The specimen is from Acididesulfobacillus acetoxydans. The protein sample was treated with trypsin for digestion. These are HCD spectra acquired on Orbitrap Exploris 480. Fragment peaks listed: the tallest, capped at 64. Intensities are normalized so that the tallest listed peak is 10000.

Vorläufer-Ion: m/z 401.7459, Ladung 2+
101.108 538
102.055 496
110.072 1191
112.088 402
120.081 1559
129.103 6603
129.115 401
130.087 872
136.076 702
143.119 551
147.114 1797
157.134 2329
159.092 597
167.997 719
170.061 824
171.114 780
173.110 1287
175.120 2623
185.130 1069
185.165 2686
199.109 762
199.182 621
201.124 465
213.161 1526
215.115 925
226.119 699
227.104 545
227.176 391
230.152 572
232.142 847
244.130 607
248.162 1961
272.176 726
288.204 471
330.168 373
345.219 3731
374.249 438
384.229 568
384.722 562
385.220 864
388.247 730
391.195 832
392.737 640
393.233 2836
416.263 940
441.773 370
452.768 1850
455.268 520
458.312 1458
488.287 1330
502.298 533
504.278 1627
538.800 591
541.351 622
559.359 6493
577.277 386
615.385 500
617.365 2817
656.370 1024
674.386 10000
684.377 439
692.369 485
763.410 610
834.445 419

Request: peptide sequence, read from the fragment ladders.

Precursor record: m/z 401.7459 | charge 2+ | neutral mass 801.477 Da.

Reading from the C-terminal end, the y series starts at water plus a proton (19.018):
y1 175.120: +156.102 = R
y2 232.142: +57.022 = G
y4 458.312: +226.170 = possibly L/I + L/I
y5 559.359: +101.047 = T
y6 674.386: +115.027 = D
MH+ - last y ion: 128.10 = K

Sequence with mass gaps: KDT[226.170 Da]GR.

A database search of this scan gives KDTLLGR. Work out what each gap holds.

LL weighs 226.168, for the gap of 226.170.
The whole peptide comes to 801.471 Da, against 801.477 measured.

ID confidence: almost certain, 99%
Marked peaks:
ion	m/z
a1	101.108
immonium R-NH3	112.088
immonium R	129.115
internal-LG-CO	143.119
internal-LG	171.114
y1	175.120
internal-LL-CO	199.182
y2-NH3	215.115
b2-H2O	226.119
b2-NH3	227.104
internal-LL	227.176
y2	232.142
b2	244.130
internal-DTL	330.168
precursor-H2O^2	392.737
precursor-NH3^2	393.233
y4	458.312
y5-H2O	541.351
y5	559.359
y6-H2O	656.370
y6	674.386